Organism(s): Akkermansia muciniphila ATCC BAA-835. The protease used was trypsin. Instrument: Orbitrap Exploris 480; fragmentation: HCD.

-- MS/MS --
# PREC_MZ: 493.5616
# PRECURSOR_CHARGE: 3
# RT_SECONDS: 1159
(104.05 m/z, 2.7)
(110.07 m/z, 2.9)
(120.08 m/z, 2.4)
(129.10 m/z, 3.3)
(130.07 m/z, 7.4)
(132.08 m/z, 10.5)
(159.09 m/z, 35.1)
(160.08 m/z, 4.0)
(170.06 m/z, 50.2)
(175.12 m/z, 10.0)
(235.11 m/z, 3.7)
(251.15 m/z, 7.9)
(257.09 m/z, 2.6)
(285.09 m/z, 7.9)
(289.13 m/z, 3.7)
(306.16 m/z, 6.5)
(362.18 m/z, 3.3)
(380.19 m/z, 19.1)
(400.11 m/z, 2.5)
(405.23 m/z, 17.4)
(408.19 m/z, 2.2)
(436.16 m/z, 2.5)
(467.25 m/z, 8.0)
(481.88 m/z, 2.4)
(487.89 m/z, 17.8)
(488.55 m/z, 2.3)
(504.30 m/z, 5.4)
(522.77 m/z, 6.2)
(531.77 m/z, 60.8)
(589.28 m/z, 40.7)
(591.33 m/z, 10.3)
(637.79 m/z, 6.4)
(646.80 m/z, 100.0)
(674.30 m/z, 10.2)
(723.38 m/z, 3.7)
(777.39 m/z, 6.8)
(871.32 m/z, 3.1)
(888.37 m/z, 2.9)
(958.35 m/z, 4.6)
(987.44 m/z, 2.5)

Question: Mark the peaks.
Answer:
104.05	immonium M
159.09	immonium W
175.12	y1
289.13	y2-NH3
306.16	y2
380.19	y7-H2O^2+
405.23	y3
436.16	b7-NH3^2+
467.25	y8^2+
487.89	parent-NH3^3+
504.30	y4
522.77	y9-H2O^2+
531.77	y9^2+
589.28	y10^2+
591.33	y5
637.79	y11-H2O^2+
646.80	y11^2+
777.39	y7
871.32	b7-NH3
958.35	b8-NH3

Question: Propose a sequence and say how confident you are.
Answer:
1. WDDERGESVVMR | confident

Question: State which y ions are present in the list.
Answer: y1, y2, y3, y4, y5, y7, y8, y9, y10 and y11.

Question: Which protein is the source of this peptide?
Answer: Aspartyl/glutamyl-tRNA(Asn/Gln) amidotransferase subunit B (gatB, B2UMA7), residues 262 to 273.